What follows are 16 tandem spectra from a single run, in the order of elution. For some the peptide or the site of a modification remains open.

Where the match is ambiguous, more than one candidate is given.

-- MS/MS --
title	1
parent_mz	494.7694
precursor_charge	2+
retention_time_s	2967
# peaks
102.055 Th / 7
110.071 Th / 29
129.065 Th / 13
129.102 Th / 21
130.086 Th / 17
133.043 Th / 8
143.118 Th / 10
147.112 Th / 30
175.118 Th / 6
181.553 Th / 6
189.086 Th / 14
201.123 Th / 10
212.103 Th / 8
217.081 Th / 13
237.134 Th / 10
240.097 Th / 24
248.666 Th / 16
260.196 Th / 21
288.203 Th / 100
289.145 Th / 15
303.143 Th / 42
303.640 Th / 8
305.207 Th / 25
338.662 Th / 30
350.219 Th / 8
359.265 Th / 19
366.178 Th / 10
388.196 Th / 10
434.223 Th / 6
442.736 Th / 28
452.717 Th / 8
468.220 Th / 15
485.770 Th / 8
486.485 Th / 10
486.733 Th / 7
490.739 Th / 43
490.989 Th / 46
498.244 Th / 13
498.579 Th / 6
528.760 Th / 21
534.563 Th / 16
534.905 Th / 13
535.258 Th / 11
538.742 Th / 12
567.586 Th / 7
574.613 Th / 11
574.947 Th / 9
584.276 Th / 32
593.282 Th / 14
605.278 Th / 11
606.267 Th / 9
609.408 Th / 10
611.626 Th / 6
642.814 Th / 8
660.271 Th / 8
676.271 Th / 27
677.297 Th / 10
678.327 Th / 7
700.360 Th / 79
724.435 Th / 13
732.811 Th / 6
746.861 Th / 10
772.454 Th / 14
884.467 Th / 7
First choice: no confident match

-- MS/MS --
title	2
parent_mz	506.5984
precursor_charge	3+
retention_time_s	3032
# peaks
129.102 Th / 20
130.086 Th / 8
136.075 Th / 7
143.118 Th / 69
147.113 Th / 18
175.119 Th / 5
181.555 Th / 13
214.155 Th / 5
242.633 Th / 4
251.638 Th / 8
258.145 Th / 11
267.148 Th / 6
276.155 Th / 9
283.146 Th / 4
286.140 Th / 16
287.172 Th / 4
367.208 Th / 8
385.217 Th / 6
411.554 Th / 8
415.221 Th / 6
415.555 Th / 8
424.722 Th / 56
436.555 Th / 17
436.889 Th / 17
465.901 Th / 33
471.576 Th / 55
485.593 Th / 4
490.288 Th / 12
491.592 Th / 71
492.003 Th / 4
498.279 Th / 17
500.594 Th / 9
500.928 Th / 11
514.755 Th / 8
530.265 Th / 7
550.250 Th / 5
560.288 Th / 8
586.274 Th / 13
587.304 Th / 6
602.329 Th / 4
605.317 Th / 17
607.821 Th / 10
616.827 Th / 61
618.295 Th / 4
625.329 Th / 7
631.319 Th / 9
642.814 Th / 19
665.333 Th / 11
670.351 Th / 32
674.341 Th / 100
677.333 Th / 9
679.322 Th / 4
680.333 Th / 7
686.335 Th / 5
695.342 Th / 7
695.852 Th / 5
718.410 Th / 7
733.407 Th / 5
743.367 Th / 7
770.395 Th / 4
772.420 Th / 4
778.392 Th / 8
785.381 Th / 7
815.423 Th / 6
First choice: [+57.0215]-LDLRDDKDTIEK
ID confidence: 0.85
Not ruled out: none of these (0.15)
Assigned peaks: 147.11 y1; 276.16 y2; 490.29 y4; 605.32 y5; 733.41 y6; 367.21 y6^2; 424.72 y7^2; 560.29 y9^2; 616.83 y10^2; 411.55 y10^3; 674.34 y11^2; 286.14 b2; 670.35 b5; 785.38 b6; 514.76 b8^2; 686.34 b11^2; 129.10 y1-H2O; 130.09 y1-NH3; 587.30 y5-H2O; 607.82 y10-H2O^2; 665.33 y11-H2O^2; 677.33 b11-H2O^2; 143.12 a1; 258.15 a2; 500.59 parent-H2O^3; 500.93 parent-NH3^3; 385.22 int. DLR

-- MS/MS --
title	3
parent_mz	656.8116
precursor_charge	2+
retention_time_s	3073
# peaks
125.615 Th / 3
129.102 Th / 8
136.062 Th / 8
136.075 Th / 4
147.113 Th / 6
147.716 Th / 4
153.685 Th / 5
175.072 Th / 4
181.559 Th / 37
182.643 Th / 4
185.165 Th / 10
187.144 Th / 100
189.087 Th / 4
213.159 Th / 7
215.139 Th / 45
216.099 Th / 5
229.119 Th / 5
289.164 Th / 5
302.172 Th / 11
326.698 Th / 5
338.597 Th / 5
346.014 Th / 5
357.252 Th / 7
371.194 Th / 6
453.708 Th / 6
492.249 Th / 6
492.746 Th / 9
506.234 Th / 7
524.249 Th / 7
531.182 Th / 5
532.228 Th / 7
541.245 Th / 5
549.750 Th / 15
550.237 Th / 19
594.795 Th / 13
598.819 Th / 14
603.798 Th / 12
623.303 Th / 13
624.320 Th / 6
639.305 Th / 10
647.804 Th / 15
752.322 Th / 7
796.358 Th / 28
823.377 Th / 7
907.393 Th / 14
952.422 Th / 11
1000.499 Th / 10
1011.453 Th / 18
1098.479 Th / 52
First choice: TLSSQGNTS[+79.9663]PLK
ID confidence: 0.98
Not ruled out: none
Assigned peaks: 147.11 y1; 357.25 y3; 524.25 y4; 796.36 y7; 1011.45 y9; 506.23 y9^2; 1098.48 y10; 549.75 y10^2; 215.14 b2; 302.17 b3; 129.10 y1-H2O; 907.39 y8-NH3; 453.71 y8-H2O^2; 1000.50 y10-H3PO4; 371.19 b4-H2O; 187.14 a2; 647.80 parent-H2O^2; 175.07 int. SS; 216.10 int. SQ

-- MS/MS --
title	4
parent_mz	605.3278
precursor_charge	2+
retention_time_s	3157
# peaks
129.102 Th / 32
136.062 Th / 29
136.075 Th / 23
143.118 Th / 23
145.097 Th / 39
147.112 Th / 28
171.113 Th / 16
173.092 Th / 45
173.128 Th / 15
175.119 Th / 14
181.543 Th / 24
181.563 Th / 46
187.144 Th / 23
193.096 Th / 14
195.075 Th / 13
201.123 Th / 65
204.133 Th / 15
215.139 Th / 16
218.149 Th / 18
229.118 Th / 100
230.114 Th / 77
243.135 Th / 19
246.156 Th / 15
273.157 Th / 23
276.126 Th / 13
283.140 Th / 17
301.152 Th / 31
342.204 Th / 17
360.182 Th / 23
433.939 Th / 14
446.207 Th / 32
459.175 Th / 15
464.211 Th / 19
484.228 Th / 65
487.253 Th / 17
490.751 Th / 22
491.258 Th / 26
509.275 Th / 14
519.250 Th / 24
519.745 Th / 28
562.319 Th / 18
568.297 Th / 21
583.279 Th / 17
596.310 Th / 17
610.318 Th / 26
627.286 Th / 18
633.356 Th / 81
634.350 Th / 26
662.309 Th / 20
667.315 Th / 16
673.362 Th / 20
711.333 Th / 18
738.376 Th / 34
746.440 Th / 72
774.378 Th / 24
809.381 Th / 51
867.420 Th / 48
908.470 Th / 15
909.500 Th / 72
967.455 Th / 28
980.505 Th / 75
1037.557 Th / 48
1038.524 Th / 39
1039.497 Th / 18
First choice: TAGAYIASQTVK
ID confidence: 0.99
Not ruled out: none
Assigned peaks: 147.11 y1; 562.32 y5; 633.36 y6; 746.44 y7; 909.50 y8; 1037.56 y10; 173.09 b2; 230.11 b3; 301.15 b4; 464.21 b5; 129.10 y1-H2O; 283.14 b4-H2O; 446.21 b5-H2O; 145.10 a2; 273.16 a4; 136.08 imm(Y)

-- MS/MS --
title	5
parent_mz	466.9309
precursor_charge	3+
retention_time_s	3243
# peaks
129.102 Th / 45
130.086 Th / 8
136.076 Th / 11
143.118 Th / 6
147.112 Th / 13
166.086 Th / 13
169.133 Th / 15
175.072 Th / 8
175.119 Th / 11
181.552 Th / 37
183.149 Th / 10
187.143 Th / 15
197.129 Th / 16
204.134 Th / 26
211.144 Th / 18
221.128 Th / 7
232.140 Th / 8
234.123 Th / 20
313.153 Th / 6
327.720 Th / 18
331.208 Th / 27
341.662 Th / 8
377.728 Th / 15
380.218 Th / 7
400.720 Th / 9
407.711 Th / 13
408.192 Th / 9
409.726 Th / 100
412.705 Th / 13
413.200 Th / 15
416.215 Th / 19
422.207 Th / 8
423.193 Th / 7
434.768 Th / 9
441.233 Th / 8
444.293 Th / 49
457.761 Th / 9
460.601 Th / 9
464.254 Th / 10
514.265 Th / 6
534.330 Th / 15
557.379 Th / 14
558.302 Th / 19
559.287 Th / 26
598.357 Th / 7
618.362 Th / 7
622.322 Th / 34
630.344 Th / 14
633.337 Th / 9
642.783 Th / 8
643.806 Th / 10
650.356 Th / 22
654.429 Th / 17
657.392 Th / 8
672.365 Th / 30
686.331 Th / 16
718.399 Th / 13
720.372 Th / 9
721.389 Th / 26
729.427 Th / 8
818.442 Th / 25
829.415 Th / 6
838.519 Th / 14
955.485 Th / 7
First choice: VM[+15.9949]EK[+57.0215]PSPLLVGR
ID confidence: 0.45
Not ruled out: VM[+15.9949]E[+57.0215]KPSPLLVGR (0.20); [+57.0215]-VM[+15.9949]EKPSPLLVGR (0.10); none of these (0.25)
Assigned peaks, taking the likeliest candidate: 175.12 y1; 232.14 y2; 331.21 y3; 444.29 y4; 557.38 y5; 654.43 y6; 327.72 y6^2; 838.52 y8; 650.36 y11^2; 955.49 b8; 618.36 y11-CH4SO^2; 412.71 b7-H2O^2

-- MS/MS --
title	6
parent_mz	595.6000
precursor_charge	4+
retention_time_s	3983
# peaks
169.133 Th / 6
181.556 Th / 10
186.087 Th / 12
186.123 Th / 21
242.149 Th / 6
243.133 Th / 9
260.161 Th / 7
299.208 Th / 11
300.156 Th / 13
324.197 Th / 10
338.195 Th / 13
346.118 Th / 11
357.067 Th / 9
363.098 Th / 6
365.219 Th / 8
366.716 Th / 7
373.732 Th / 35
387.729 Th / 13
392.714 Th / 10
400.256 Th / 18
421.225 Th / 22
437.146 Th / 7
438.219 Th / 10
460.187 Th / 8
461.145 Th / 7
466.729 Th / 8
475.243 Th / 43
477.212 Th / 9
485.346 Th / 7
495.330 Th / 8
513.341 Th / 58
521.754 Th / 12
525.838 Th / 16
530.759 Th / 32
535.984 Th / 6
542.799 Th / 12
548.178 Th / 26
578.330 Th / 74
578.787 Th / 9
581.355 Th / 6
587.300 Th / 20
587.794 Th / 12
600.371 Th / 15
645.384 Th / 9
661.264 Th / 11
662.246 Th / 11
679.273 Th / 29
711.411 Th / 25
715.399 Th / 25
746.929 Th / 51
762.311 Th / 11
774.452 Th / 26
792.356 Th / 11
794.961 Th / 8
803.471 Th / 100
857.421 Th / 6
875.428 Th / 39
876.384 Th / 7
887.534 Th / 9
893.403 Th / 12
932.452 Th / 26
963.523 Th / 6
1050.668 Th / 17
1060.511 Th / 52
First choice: VPIGPNPVLADQQPLSKPKPVK[+57.0215]
ID confidence: 0.25
Not ruled out: none of these (0.75)
Assigned peaks: 400.26 y3; 1050.67 y9; 525.84 y9^2; 711.41 y12^2; 746.93 y13^2; 803.47 y14^2; 535.98 y14^3; 578.33 b6; 774.45 b8; 887.53 b9; 186.12 y1-H2O; 581.36 y10-NH3^2; 645.38 y11-NH3^2; 794.96 y14-NH3^2; 169.13 a2; 300.16 int. LAD; 365.22 int. PIGP

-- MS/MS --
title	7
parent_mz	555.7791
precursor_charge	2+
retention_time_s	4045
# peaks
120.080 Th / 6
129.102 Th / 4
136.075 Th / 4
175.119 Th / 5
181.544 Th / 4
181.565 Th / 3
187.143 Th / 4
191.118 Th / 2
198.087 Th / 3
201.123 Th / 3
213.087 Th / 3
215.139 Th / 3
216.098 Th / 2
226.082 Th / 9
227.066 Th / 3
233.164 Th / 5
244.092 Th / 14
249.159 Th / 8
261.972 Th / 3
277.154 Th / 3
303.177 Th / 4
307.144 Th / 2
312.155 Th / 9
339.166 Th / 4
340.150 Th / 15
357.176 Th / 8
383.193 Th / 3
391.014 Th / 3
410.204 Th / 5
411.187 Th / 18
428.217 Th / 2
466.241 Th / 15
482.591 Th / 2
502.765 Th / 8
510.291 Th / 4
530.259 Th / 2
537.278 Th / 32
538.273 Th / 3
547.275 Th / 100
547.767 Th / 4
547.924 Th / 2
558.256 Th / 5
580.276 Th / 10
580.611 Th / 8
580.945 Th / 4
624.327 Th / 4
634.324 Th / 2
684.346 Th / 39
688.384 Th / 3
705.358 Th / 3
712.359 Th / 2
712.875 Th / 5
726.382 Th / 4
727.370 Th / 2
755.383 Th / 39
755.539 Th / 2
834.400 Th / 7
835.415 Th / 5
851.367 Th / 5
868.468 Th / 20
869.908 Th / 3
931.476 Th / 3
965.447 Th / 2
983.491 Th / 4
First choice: LYEALVDC[+57.0215]K
ID confidence: 0.35
Not ruled out: none of these (0.65)
Assigned peaks: 307.14 y2; 634.32 y5; 705.36 y6; 834.40 y7; 277.15 b2; 129.10 y1-H2O; 249.16 a2; 136.08 imm(Y)

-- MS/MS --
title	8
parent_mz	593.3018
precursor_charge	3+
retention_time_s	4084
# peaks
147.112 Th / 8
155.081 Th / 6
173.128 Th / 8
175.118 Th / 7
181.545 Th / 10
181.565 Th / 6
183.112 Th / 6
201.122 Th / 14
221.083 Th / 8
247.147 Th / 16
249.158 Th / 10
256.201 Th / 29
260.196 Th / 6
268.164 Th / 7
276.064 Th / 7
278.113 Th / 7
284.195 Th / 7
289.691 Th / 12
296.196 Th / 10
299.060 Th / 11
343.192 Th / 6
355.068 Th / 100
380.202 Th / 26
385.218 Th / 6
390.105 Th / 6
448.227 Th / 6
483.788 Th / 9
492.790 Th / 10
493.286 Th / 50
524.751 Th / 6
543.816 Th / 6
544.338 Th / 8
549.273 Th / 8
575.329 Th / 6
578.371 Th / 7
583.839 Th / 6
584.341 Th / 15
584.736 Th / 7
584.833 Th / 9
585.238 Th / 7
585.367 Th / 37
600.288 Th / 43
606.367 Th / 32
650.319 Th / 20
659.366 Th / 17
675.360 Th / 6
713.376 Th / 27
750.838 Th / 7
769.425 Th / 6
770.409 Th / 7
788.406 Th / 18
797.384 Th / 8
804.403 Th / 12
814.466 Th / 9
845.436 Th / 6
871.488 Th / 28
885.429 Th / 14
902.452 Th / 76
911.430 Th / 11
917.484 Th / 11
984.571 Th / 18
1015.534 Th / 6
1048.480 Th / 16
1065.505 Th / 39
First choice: RGP[+15.9949]C[+57.0215]IIYNEDNGIIK
ID confidence: 0.70
Not ruled out: none of these (0.30)
Assigned peaks: 147.11 y1; 260.20 y2; 544.34 y5; 659.37 y6; 788.41 y7; 902.45 y8; 1065.51 y9; 600.29 b5; 713.38 b6; 770.41 y7-H2O; 885.43 y8-NH3; 1048.48 y9-NH3; 524.75 y9-NH3^2; 750.84 b13-H2O^2; 284.20 int. GII

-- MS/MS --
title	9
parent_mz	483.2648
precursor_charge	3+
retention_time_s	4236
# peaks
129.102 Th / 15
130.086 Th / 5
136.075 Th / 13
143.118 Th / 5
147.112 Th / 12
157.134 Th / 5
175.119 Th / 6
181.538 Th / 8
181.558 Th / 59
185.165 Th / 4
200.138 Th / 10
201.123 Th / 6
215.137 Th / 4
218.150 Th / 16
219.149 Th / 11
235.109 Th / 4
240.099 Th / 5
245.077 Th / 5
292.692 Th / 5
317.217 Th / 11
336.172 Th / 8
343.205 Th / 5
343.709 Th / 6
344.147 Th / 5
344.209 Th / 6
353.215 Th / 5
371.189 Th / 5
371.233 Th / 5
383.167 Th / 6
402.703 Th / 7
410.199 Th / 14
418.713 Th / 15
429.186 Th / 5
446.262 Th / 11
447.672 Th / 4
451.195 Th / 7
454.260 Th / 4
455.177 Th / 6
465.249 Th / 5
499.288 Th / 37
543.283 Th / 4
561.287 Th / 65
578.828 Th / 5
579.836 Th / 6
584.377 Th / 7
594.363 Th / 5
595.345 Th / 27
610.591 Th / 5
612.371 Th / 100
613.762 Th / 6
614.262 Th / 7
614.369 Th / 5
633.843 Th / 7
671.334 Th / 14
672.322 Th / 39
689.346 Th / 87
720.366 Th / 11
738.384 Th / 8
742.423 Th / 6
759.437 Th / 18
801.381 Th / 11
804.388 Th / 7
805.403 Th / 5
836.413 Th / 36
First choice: KLEQLFQDEVAK
ID confidence: 0.99
Not ruled out: none
Assigned peaks: 147.11 y1; 218.15 y2; 317.22 y3; 446.26 y4; 561.29 y5; 689.35 y6; 836.41 y7; 418.71 y7^2; 371.23 b3; 499.29 b4; 612.37 b5; 759.44 b6; 129.10 y1-H2O; 130.09 y1-NH3; 200.14 y2-H2O; 201.12 y2-NH3; 671.33 y6-H2O; 672.32 y6-NH3; 336.17 y6-H2O^2; 410.20 y7-NH3^2; 353.22 b3-H2O; 594.36 b5-H2O; 595.35 b5-NH3; 584.38 a5; 245.08 int. DE; 344.15 int. DEV

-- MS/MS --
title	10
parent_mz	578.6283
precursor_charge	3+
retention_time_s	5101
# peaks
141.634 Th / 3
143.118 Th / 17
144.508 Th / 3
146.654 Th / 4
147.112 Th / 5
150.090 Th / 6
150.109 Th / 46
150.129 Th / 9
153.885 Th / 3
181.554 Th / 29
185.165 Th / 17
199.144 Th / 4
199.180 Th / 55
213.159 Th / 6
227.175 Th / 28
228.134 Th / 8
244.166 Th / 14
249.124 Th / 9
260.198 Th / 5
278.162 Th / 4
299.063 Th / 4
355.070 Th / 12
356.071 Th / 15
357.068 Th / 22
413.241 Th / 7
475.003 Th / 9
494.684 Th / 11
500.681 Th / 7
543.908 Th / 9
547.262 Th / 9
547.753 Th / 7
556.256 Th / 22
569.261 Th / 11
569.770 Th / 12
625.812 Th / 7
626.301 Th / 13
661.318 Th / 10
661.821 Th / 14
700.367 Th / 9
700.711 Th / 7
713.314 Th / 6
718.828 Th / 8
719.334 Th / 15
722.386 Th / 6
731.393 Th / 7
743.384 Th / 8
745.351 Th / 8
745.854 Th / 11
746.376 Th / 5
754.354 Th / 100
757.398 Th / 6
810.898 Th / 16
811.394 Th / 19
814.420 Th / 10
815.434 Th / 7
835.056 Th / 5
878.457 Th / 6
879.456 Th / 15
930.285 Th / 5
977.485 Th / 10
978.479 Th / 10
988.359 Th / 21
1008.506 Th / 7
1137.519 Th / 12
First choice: ILADALC[+57.0215]YAHTFNPK
ID confidence: 0.99
Not ruled out: none
Assigned peaks: 147.11 y1; 244.17 y2; 743.38 y6; 814.42 y7; 977.49 y8; 1137.52 y9; 569.26 y9^2; 625.81 y10^2; 661.32 y11^2; 718.83 y12^2; 754.35 y13^2; 810.90 y14^2; 227.18 b2; 413.24 b4; 757.40 b7; 745.85 b13^2; 745.35 y13-H2O^2; 199.18 a2; 661.82 y11^2 iso1; 811.39 y14^2 iso1

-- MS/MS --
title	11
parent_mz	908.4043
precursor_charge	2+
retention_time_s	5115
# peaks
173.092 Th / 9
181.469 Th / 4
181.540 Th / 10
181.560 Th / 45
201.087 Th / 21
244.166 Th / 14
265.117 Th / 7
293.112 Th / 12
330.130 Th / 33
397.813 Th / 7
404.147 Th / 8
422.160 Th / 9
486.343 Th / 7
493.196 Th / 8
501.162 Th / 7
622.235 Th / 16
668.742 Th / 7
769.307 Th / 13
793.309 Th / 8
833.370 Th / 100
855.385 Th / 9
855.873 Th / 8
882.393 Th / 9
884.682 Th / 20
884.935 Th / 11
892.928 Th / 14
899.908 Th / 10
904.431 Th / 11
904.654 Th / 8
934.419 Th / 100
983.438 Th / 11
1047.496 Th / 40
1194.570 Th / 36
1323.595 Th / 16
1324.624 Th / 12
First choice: AEEYEFLTP[+15.9949]M[+15.9949]EEAPK
ID confidence: 0.70
Not ruled out: none of these (0.30)
Assigned peaks: 244.17 y2; 833.37 y7; 934.42 y8; 1047.50 y9; 1194.57 y10; 201.09 b2; 330.13 b3; 493.20 b4; 622.24 b5; 769.31 b6; 882.39 b7; 983.44 b8; 173.09 a2; 265.12 int. EY-CO; 293.11 int. EY

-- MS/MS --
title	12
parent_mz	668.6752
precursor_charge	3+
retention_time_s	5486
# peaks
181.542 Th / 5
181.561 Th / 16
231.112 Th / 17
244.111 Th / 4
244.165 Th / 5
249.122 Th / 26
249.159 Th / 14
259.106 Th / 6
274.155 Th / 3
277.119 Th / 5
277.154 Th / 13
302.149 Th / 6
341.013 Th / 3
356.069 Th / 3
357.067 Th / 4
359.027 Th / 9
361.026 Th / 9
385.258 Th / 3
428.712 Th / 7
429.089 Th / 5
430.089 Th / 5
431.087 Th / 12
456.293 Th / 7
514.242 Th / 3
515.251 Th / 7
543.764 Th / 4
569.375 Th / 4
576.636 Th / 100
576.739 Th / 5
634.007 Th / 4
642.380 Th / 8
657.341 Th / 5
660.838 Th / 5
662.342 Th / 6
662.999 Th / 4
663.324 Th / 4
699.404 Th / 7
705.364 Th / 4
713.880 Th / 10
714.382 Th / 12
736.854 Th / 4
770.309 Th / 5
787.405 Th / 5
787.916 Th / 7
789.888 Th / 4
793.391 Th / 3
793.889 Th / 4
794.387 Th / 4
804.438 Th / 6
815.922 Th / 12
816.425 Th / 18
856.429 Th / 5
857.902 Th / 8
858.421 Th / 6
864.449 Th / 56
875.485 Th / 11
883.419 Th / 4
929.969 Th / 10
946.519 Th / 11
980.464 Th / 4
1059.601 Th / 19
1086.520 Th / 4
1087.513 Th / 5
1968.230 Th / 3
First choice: EFPGFLENQK[+57.0215]DPLAVDK
ID confidence: 0.15
Not ruled out: EFPGFLENQKDPLAVD[+57.0215]K (0.10); EFPGFLENQKD[+57.0215]PLAVDK (0.05); EFPGFLE[+57.0215]NQKDPLAVDK (0.05); none of these (0.65)
Assigned peaks, taking the likeliest candidate: 642.38 y6; 657.34 y11^2; 713.88 y12^2; 787.41 y13^2; 815.92 y14^2; 864.45 y15^2; 576.64 y15^3; 277.12 b2; 705.36 y12-NH3^2; 259.11 b2-H2O; 249.12 a2; 663.00 parent-NH3^3; 302.15 int. FPG; 714.38 y12^2 iso1; 816.43 y14^2 iso1

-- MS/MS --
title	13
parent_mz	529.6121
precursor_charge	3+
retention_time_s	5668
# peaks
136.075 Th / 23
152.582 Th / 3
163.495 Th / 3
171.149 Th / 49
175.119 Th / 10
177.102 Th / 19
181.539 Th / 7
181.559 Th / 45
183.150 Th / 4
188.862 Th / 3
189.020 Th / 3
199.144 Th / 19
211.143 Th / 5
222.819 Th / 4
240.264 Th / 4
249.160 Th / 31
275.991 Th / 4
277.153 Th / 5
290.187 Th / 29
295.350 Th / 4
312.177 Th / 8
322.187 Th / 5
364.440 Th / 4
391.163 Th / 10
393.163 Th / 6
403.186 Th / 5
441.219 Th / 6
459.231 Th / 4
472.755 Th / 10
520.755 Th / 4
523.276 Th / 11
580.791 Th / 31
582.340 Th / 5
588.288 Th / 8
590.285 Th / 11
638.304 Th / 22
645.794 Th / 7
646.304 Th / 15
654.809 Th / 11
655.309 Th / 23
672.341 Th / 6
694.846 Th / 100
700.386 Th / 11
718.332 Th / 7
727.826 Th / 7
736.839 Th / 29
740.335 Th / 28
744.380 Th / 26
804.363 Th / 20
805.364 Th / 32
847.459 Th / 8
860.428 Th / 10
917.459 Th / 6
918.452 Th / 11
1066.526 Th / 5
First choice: VVLDDK[+57.0215]DYFLFR
ID confidence: 0.55
Not ruled out: VVLDDKD[+57.0215]YFLFR (0.15); none of these (0.30)
Assigned peaks, taking the likeliest candidate: 175.12 y1; 322.19 y2; 582.34 y4; 860.43 y6; 523.28 y7^2; 580.79 y8^2; 638.30 y9^2; 694.85 y10^2; 744.38 y11^2; 199.14 b2; 171.15 a2; 136.08 imm(Y)

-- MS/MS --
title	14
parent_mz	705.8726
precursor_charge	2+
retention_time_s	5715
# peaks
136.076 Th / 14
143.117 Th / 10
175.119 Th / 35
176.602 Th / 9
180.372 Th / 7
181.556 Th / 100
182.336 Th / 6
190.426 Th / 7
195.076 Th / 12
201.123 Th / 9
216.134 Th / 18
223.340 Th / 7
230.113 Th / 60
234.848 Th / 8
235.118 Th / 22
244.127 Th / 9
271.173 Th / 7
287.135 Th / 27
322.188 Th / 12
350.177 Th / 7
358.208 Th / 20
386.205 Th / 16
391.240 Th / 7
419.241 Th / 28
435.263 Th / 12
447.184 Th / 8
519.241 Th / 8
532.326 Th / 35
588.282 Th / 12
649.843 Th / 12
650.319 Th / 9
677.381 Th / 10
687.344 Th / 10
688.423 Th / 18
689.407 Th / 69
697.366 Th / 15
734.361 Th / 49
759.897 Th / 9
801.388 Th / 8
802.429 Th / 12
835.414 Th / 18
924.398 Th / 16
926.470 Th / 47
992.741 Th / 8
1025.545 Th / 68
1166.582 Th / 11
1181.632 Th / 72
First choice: TQGVVTNFEIFR
ID confidence: 0.99
Not ruled out: none
Assigned peaks: 175.12 y1; 322.19 y2; 435.26 y3; 926.47 y7; 1025.55 y8; 1181.63 y10; 230.11 b2; 287.14 b3; 386.21 b4; 358.21 a4; 697.37 parent-NH3^2

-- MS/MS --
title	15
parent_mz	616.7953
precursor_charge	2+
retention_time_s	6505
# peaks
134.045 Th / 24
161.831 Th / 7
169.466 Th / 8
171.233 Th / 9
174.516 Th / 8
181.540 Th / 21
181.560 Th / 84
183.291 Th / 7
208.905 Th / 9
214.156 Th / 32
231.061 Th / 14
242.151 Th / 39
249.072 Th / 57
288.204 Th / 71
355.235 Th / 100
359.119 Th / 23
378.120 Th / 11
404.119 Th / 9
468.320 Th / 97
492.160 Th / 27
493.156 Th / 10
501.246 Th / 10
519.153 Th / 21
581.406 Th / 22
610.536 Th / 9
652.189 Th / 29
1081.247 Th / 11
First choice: [+57.0215]-ALLLLC[+57.0215]GGEDD
ID confidence: 0.70
Not ruled out: none of these (0.30)
Assigned peaks: 134.05 y1; 249.07 y2; 378.12 y3; 492.16 y5; 652.19 y6; 242.15 b2; 355.24 b3; 468.32 b4; 581.41 b5; 231.06 y2-H2O; 214.16 a2; 359.12 int. GGED

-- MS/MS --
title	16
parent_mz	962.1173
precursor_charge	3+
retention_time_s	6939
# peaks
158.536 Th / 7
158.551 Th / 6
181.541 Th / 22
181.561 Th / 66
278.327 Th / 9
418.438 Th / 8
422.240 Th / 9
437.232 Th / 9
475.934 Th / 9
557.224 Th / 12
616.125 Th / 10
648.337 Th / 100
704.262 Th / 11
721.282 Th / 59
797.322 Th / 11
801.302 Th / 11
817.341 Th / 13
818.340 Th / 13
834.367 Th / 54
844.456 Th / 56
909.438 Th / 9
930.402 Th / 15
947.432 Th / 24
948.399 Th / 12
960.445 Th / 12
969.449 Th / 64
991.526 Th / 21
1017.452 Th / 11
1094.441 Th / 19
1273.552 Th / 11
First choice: SSE[+57.0215]M[+15.9949]NVLIPTEGGDFNEFPVPEQFK
ID confidence: 0.20
Not ruled out: [+57.0215]-SSEM[+15.9949]NVLIPTEGGDFNEFPVPEQFK (0.10); none of these (0.70)
Assigned peaks, taking the likeliest candidate: 422.24 y3; 648.34 y5; 844.46 y7; 991.53 y8; 969.45 y17^2; 721.28 b6; 834.37 b7; 960.45 y17-H2O^2; 704.26 b6-NH3; 817.34 b7-NH3; 557.22 int. PTEGGD; 818.34 b7-NH3 iso1

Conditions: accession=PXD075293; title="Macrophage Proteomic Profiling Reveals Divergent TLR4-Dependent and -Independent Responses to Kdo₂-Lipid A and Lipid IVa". Origin (species): Mus musculus. The sample: strain: immortalized bone-marrow-derived macrophages (iBMDM); material: cells; genotype: wild type; treatment: Pam3CSK4 priming then transfected Kdo2-lipid A (double stimulation); time: 6 h priming then 24 h transfection. Digest: trypsin. MS/MS on LTQ Orbitrap Elite, fragmentation by HCD.